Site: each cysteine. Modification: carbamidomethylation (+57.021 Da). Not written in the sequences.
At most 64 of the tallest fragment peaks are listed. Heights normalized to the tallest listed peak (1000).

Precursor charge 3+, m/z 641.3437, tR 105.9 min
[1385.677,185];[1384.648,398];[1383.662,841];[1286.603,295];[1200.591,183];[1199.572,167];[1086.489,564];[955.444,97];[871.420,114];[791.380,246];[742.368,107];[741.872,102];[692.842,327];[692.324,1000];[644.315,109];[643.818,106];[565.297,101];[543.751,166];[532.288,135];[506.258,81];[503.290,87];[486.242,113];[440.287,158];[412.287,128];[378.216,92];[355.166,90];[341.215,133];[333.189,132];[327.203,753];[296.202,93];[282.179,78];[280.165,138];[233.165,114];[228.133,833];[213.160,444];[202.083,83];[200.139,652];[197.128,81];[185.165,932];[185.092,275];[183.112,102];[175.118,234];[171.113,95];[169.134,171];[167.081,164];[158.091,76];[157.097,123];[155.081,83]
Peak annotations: int(PS-CO) 157.097, y1-NH3 158.091, int(PS-H2O) 167.081, int(VP-CO) 169.134, y1 175.118, int(PS) 185.092, a2 185.165, int(VP) 197.128, int(LN-CO) 200.139, b2 213.160, int(LN) 228.133, int(T(-h2o)PV) 280.165, b3 327.203, y3 333.189, b4 440.287, y9++ 486.242, y5 532.288, y10++ 543.751, y12++ 643.818, y12++ isotope 644.315, y6 692.324, y14++ 741.872, y14++ isotope 742.368, y7 791.380, y8-NH3 871.420, y10 1086.489, y11 1199.572, y12 1286.603, y13 1383.662
Likeliest peptide: VLNIVPSLDT(-h2o)PVCQASAR
Assignment confidence: likely
Other contenders: VLNIVPSLD(-h2o)TPVCQASAR, long shot
Positional isomers that this scan does not fully resolve.
From protein: Thiol peroxidase (tpx, Q1LIT6)
Location: 48-65

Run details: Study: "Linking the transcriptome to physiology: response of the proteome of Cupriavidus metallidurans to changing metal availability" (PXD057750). Sample species: Cupriavidus metallidurans CH34. Experimental condition: medium: Tris-buffered mineral salt medium with sodium gluconate. Digested with trypsin. Measured on Orbitrap Exploris 480 (HCD).